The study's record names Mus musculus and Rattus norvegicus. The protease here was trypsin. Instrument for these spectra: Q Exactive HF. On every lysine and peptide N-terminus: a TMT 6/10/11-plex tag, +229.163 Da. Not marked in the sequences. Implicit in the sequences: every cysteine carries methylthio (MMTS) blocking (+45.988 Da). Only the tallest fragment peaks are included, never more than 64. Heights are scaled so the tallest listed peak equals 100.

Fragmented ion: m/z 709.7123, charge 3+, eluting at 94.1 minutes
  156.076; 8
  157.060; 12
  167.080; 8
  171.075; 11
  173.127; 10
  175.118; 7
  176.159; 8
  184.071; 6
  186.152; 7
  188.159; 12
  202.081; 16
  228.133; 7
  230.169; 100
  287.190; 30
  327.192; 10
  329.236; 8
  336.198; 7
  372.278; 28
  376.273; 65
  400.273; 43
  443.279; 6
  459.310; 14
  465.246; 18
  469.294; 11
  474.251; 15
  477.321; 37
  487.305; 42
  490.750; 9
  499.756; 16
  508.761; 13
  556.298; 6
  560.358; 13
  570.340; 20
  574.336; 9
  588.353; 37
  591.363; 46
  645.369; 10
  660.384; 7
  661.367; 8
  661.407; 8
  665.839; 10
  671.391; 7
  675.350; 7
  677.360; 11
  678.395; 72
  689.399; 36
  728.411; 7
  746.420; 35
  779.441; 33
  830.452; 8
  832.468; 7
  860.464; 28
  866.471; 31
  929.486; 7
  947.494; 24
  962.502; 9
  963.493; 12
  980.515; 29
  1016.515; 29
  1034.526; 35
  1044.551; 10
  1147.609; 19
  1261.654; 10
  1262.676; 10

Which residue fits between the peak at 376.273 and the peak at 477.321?
Observed difference: 101.048. Matching residue: threonine (T). Residue mass: 101.048.

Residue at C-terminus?
Lysine, i.e. K.

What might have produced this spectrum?
1. GLSTTGNSSLNSTSNTK (near certain)

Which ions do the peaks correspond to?
184.071	internal-NS-18
202.081	internal-NS
228.133	internal-LN
230.169	tag ion
287.190	b1
372.278	a2
376.273	y1
400.273	b2
459.310	a3
469.294	b3-18
477.321	y2
487.305	b3
560.358	a4
570.340	b4-18
574.336	y3-17
588.353	b4
591.363	y3
660.384	y4-18
661.367	y4-17
661.407	a5
671.391	b5-18
678.395	y4
689.399	b5
728.411	b6-18
746.420	b6
779.441	y5
832.468	a7
860.464	b7
866.471	y6
929.486	b8-18
947.494	b8
962.502	y7-18
963.493	y7-17
980.515	y7
1016.515	b9-18
1034.526	b9
1147.609	b10
1261.654	b11

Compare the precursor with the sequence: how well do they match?
Since the calculated m/z is 709.7146, the error works out to -3.3 ppm.

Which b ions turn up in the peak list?
b1, b2, b3, b4, b5, b6, b7, b8, b9, b10 and b11.

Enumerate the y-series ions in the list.
y1, y2, y3, y4, y5, y6 and y7.